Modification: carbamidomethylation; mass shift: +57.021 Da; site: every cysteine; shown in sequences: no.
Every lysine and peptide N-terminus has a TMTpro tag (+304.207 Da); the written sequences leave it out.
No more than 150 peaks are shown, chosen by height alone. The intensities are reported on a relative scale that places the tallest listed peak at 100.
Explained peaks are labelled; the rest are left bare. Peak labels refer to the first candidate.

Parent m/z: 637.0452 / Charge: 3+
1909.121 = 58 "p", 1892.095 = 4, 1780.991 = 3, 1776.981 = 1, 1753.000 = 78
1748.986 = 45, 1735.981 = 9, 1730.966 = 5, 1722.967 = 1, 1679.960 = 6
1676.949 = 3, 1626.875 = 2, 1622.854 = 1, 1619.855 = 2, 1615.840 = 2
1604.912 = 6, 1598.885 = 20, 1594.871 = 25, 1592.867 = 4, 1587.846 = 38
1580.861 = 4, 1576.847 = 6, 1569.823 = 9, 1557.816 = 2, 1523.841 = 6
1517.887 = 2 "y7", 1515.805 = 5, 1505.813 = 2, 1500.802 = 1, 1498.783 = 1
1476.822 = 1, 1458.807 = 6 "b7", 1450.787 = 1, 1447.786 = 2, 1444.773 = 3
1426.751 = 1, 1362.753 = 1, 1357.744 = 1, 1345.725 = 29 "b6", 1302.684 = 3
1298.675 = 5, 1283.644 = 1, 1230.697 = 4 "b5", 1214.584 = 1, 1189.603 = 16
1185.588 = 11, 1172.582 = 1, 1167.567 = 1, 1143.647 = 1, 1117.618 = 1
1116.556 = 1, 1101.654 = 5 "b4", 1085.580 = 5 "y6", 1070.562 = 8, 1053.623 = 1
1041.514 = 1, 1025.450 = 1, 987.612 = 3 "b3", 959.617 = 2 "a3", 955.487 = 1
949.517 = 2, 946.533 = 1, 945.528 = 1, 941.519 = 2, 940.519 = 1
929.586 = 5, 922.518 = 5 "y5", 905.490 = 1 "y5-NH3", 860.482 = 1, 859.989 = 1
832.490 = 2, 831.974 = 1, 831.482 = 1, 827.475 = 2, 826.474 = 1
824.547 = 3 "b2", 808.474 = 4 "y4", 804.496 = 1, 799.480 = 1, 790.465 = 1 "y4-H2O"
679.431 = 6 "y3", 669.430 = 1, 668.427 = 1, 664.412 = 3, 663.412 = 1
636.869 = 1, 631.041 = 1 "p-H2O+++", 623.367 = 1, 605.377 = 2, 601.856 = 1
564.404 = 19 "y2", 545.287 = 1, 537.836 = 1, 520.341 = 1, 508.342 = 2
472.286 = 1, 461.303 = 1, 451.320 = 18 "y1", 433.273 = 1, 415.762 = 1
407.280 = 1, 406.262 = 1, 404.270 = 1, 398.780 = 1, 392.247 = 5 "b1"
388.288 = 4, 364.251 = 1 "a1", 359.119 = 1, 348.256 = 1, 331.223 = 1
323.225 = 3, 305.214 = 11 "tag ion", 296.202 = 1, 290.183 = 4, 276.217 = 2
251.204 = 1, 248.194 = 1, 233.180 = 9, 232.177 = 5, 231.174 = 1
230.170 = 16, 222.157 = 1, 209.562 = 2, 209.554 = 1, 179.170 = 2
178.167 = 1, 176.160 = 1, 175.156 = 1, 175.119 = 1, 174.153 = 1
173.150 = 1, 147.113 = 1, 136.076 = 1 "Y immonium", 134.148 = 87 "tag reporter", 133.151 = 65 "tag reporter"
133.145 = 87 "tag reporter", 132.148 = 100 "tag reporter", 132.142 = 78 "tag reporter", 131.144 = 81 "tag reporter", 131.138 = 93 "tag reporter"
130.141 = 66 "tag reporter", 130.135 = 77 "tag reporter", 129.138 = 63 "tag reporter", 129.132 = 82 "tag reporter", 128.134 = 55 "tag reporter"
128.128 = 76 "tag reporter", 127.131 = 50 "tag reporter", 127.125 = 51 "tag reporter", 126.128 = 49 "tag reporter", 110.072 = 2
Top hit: SKYNEDIK
Estimated confidence: very strong
Modifications: only the fixed ones
Theoretical neutral mass: 1908.1138 Da
Precursor mass error: -0.0 ppm
Matched intensity: 75%
Backbone bonds with an ion: 7 of 7
Protein match: Mitochondrial fission 1 protein (FIS1, A0A9F2R4C5)
Protein positions: 45-52
Species: Python bivittatus
Neutral mass: 1908.114 Da

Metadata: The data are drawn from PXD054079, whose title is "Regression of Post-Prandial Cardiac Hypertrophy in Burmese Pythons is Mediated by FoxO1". Sampled organism(s): Python bivittatus. The proteins underwent trypsin digestion. Acquisition instrument: Q Exactive HF-X. Note that fragments of known charge are reported as if singly charged.